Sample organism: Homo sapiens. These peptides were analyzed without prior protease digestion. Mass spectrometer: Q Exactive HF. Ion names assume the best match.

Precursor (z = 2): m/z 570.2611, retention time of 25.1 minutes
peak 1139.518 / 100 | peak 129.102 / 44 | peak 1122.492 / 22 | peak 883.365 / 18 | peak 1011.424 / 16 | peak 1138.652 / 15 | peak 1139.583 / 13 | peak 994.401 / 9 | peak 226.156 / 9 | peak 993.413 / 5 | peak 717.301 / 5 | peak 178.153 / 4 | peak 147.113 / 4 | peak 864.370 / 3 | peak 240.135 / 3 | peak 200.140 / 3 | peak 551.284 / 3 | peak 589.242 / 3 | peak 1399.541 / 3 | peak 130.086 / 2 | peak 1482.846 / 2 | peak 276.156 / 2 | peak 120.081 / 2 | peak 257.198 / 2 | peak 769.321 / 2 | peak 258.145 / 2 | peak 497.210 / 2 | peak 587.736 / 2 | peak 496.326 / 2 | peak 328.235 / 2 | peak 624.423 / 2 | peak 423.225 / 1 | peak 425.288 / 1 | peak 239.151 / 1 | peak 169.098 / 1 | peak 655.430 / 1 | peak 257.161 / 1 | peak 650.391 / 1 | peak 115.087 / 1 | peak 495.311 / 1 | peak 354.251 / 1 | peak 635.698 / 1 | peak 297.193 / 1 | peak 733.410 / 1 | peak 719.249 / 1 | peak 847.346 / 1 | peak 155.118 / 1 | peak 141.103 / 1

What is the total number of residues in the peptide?
9 residues long.

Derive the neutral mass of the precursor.
Take the m/z, subtract 1.00728, multiply what remains by 2, and you get 1138.508 Da.

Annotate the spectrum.
120.081 (Imm-F) | 129.102 (y1-H2O) | 130.086 (y1-NH3) | 147.113 (y1) | 239.151 (b2-H2O) | 240.135 (b2-NH3) | 257.161 (b2) | 258.145 (y2-H2O) | 276.156 (y2) | 423.225 (y3) | 497.210 (b8++) | 551.284 (y4) | 589.242 (b5) | 717.301 (b6) | 769.321 (y6) | 847.346 (b7-NH3) | 864.370 (b7) | 883.365 (y7) | 993.413 (b8) | 994.401 (y8-NH3) | 1011.424 (y8) | 1139.518 (parent)

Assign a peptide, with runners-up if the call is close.
KQNCDQFEK
ID confidence: firm